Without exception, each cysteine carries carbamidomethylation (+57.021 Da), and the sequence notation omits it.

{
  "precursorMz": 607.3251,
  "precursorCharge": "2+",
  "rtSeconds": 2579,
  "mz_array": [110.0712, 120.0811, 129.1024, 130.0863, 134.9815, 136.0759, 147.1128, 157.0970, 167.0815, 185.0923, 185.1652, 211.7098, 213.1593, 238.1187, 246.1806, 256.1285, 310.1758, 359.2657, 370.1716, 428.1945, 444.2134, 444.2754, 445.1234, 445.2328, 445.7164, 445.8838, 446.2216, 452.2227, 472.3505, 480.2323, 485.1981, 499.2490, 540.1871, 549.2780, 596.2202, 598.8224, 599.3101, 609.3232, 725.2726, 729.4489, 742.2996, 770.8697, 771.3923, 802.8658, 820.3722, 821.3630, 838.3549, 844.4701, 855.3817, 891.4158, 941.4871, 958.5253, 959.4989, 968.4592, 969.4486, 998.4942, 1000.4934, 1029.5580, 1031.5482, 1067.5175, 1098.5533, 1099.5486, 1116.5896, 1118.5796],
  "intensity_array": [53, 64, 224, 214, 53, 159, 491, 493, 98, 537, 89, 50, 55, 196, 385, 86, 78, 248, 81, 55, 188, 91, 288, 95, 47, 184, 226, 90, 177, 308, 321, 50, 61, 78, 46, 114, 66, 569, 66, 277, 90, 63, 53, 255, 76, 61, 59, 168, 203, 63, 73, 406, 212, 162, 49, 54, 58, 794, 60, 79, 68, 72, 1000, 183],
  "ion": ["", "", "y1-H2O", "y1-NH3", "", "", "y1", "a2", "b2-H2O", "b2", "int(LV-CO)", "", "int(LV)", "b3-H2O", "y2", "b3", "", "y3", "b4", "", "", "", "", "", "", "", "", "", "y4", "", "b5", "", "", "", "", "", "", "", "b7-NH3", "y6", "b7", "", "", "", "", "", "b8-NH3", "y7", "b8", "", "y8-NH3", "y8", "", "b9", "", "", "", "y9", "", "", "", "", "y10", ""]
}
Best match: PSANDQELLVK [very strong]
Modified residues: none
Molecular formula: C52H88N14O19
Precursor error: +0.5 ppm
Source protein: BPI fold-containing family B member 1 (BPIFB1, Q8TDL5)
Position in protein: 101-111
Neutral mass: 1212.636 Da
Order not shown by the fragments: Q6-E7

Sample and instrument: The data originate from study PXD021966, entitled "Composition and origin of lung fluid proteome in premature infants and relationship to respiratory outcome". Organism(s): Homo sapiens. Global proteomics of tracheal aspirate and plasma from intubated extremely premature infants with lung injury, to find the composition and origin of lung fluid proteins and candidate biomarkers of later respiratory outcome. This deposit contains tracheal aspirate and plasma runs from different infants. Proteins were cut into peptides with trypsin. Which instrument and fragmentation? Q Exactive and HCD.